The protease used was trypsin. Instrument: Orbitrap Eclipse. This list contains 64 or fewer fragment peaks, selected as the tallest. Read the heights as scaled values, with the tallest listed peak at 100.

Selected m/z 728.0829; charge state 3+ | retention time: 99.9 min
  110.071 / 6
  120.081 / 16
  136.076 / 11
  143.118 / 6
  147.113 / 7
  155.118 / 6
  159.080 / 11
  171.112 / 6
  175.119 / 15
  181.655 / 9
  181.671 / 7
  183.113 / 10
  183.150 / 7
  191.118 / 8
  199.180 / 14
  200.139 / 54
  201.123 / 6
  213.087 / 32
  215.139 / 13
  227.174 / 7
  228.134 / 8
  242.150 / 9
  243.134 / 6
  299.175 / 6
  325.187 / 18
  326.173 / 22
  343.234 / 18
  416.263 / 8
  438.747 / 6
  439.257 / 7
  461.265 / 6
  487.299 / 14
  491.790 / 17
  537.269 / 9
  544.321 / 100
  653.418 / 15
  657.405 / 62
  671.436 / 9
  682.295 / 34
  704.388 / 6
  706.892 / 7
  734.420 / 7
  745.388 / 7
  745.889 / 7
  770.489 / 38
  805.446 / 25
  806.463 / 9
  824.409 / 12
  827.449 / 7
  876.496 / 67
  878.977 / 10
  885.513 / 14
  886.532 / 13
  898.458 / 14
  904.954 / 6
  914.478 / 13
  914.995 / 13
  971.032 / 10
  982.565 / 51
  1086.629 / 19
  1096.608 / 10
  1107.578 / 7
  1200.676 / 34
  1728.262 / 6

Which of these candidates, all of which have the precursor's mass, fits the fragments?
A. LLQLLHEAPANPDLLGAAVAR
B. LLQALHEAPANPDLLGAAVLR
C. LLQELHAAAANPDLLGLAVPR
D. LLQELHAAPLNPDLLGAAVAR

The answer is D. Looking at matched b and y ions, we get 14 for A, 7 for B, 6 for C and 18 for D.

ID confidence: near certain
Explained peaks: 544.321 = y6; 876.496 = b8; 657.405 = y7; 200.139 = int LN-CO; 982.565 = y10; 770.489 = y8; 1200.676 = b11; 213.087 = int PD; 805.446 = b7; 326.173 = int PDL; 1086.629 = b10; 325.187 = int PLN; 491.790 = y10++; 175.119 = y1; 885.513 = y9; 199.180 = a2; 487.299 = y5; 215.139 = int EL-CO; 1096.608 = y11; 537.269 = int PLNPD; 242.150 = int LQ; 416.263 = y4; 228.134 = int LN; 439.257 = int PDLL; 734.420 = b6; 706.892 = b13++; 227.174 = b2; 243.134 = int EL; 143.118 = int LG-CO; 438.747 = b8++; 171.112 = int LG; 110.071 = imm H